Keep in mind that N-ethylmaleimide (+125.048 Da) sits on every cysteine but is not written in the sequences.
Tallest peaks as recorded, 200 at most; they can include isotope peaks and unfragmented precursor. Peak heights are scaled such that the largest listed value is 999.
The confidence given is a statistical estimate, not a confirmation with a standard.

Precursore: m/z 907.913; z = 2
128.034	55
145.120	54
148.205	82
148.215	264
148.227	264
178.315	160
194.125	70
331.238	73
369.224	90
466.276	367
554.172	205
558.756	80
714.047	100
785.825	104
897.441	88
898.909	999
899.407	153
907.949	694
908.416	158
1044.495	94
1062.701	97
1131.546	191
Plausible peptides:
  QPDDDLSFDSQTPPPR (0.90)
Matched intensity: 47% | Cleavages seen: 4 of 15 | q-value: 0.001 | Protein match: Nucleoporin nup189 (FGENESH: predicted gene_14.92, A0A0K3CTW7) | Location: 118-133 | Residues whose order the peaks leave open: Q1-L6, S7-F8, D9-T12, P14-R16
Ions assigned: y_3 (369.224), y_4 (466.276), b_5-NH3 (554.172), y_8 (897.441), precursor-H2O++ (898.909), precursor-H2O++ isotope (899.407), y_10 (1131.546)

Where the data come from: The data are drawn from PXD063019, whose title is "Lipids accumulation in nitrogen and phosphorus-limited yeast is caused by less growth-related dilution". Species listed for the study: Yarrowia lipolytica and Rhodotorula toruloides. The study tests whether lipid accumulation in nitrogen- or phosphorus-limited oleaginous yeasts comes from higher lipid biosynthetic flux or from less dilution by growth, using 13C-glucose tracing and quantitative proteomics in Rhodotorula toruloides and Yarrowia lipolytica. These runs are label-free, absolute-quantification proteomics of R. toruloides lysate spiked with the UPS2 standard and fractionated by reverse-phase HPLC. Sample conditions: strain: IFO0880; material: cells; method: label-free data-dependent acquisition, Orbitrap Fusion Lumos. The peptides result from digestion with trypsin. The data were collected using HCD fragmentation.